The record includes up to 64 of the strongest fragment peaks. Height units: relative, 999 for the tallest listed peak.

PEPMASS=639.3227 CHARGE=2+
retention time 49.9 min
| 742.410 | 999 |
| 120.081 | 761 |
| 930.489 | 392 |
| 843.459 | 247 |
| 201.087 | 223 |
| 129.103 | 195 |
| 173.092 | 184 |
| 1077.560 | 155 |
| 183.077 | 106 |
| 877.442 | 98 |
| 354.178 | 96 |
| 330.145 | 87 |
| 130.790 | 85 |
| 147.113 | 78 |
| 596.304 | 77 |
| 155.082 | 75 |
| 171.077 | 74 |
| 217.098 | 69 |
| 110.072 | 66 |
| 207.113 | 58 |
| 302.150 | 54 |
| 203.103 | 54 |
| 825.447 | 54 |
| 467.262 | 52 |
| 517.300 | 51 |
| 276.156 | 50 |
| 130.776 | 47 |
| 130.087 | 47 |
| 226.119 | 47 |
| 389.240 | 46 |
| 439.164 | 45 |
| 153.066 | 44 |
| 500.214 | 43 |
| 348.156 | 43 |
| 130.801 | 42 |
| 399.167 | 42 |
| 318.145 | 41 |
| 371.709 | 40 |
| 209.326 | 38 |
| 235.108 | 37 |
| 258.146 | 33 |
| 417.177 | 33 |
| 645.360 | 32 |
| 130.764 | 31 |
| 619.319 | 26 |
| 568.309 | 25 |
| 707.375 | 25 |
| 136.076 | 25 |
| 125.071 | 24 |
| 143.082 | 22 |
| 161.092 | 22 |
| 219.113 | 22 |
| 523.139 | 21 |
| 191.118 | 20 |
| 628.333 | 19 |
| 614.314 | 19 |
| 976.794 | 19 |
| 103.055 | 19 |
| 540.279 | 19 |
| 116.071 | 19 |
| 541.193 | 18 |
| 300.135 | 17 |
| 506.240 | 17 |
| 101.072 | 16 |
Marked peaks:
y1+ +K: 147.113
y2+ +E: 276.156
y3+ +L: 389.240
y4+ +Q: 517.300
y5+ +Q: 645.360
y6+ +P: 742.410
y6++: 371.709
y7+ +T: 843.459
y8+ +S: 930.489
y9+ +F: 1077.560
b2+ +EA: 201.087
b3+ +F: 348.156
y1-H2O+: 129.103
y1-NH3+: 130.087
y2-H2O+: 258.146
y5-NH3+: 628.333
y7-H2O+: 825.447
b2-H2O+: 183.077
b3-H2O+: 330.145
b4-H2O+: 417.177
a2+: 173.092
internal AF-CO: 191.118
internal FS-CO: 207.113
internal FS-H2O: 217.098
internal AF: 219.113
internal PQ: 226.119
internal FS: 235.108
internal PQQ: 354.178
internal PQQL: 467.262
internal PQQLE: 596.304
immonium Q: 101.072
immonium F: 120.081
Shortlist:
1. EAFSTPQQLEK, probability 99%
Modified residues: none
Calculated mass: 1276.6299 Da
Matched intensity: 78%
Backbone bonds with an ion: 9 of 10
Protein: Peroxisomal biogenesis factor 3 (PEX3, P56589)
Location: 363-373
Organism: Homo sapiens
Order not fixed by the main ion series: E1-A2

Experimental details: Origin (species): Homo sapiens. Protease: none. Spectra were acquired on Q Exactive HF.